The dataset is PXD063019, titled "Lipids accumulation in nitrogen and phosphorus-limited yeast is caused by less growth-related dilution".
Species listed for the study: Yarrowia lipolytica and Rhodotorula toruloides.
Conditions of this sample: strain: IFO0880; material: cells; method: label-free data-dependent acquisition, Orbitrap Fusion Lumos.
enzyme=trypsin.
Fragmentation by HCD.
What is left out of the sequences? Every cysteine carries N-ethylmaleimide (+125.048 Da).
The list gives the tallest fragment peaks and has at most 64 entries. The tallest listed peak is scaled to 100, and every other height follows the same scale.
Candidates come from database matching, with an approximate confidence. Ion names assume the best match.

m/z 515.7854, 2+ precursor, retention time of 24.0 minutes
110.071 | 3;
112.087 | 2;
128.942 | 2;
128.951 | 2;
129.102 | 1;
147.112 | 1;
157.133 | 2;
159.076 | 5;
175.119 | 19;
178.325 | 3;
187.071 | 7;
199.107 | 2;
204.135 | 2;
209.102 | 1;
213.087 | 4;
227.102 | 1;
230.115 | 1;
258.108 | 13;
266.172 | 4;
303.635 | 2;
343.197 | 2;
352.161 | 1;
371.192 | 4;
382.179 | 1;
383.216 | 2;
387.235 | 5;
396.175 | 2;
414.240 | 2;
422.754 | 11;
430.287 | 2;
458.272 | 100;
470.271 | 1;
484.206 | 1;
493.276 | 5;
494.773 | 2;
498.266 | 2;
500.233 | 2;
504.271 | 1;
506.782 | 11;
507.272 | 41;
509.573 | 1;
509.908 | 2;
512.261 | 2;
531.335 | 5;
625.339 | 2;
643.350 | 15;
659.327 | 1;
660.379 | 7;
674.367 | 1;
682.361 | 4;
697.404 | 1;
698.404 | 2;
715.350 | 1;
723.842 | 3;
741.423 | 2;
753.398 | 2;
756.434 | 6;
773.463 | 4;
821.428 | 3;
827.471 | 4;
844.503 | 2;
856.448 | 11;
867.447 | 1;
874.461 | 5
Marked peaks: 175.119 y1; 430.287 y3; 531.335 y4; 266.172 y4++; 660.379 y5; 773.463 y6; 387.235 y6++; 844.503 y7; 422.754 y7++; 458.272 y8++; 187.071 b2; 258.108 b3; 371.192 b4; 500.233 b5; 856.448 b8; 643.350 y5-NH3; 756.434 y6-NH3; 827.471 y7-NH3; 414.240 y7-NH3++; 159.076 a2; 230.115 a3; 343.197 a4; 506.782 p-H2O++; 507.272 p-NH3++; 112.087 Imm-R-NH3
Top candidate: N[+0.9840]AAIETVRR, probability 0.99
Formula: C42H75N15O15
Calculated monoisotopic mass: 1029.5567 Da
Precursor mass error: -0.4 ppm
Share of listed intensity explained: 77%
Cleavages seen: 7 of 8
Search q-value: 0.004
Precursor neutral mass: 1029.556 Da